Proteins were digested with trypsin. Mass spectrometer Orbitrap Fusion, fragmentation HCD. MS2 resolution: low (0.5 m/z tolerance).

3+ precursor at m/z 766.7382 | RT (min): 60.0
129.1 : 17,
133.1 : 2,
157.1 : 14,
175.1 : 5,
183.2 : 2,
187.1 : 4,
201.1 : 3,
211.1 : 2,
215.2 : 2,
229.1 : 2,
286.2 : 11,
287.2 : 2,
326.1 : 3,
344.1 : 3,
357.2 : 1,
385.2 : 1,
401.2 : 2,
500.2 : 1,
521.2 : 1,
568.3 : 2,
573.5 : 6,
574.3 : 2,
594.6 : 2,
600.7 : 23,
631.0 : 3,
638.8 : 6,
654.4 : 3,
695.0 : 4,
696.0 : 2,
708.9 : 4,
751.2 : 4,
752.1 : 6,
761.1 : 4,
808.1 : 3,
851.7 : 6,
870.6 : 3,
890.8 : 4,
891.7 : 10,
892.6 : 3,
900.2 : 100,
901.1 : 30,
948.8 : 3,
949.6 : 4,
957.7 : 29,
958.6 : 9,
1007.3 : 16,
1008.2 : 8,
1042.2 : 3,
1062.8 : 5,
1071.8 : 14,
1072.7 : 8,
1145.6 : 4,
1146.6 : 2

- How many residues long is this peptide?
  It contains 19 residues.

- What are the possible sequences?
  GVEVDPSLIKDTWHQVYRR - 99%

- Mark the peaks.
  129.1,a2
157.1,b2
175.1,y1
286.2,b3
385.2,b4
500.2,b5
573.5,y8²⁺
600.7,y14³⁺
631.0,y9²⁺
638.8,y15³⁺
695.0,y10²⁺
808.1,y12²⁺
851.7,y13²⁺
900.2,y14²⁺
957.7,y15²⁺
1007.3,y16²⁺
1071.8,y17²⁺
1145.6,y8
1146.6,y8 iso1

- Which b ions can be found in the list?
  b2, b3, b4 and b5.